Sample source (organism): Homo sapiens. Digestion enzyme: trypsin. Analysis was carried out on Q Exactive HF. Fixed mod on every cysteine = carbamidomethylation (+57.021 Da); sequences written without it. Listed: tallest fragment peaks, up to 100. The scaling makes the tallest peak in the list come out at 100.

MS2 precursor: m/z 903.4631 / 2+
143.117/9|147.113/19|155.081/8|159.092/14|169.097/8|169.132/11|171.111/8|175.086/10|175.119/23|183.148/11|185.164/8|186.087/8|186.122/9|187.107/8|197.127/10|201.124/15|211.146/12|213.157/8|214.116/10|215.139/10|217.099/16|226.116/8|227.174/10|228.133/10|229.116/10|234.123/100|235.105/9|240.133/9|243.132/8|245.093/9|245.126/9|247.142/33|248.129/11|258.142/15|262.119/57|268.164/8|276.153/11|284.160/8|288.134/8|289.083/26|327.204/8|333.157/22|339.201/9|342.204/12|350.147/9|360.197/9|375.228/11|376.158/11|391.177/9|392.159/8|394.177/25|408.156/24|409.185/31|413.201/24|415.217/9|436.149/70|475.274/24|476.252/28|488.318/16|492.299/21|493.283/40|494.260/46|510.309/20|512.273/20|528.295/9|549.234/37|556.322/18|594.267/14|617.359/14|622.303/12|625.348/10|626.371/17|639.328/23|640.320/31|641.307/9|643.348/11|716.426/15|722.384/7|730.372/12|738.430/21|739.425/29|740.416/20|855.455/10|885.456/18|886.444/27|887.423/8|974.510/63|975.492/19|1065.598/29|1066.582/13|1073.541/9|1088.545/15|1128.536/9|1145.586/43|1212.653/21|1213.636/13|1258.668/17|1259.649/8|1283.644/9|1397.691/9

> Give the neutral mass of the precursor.
With 1.00728 as the proton mass, (m/z − 1.00728) × 2 = 1804.912 Da.

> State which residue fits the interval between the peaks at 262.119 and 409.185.
Difference 147.066, in line with phenylalanine (F) (residue mass 147.068).

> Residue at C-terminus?
That is lysine (K).

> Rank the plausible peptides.
1. NFFNAFYSVVELVEK, 0.99

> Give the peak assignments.
  147.113 y1
  234.123 a2
  245.093 b2-NH3
  258.142 y2-H2O
  262.119 b2
  276.153 y2
  333.157 internal-FNA
  342.204 internal-VEL
  375.228 y3
  391.177 b3-H2O
  392.159 b3-NH3
  409.185 b3
  415.217 internal-SVVE
  594.267 b5
  617.359 y5
  716.426 y6
  1065.598 y9
  1212.653 y10

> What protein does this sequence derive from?
Ubiquitin thioesterase OTUB2 (OTUB2, Q96DC9), residues 97 to 111.

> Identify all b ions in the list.
b2, b3 and b5.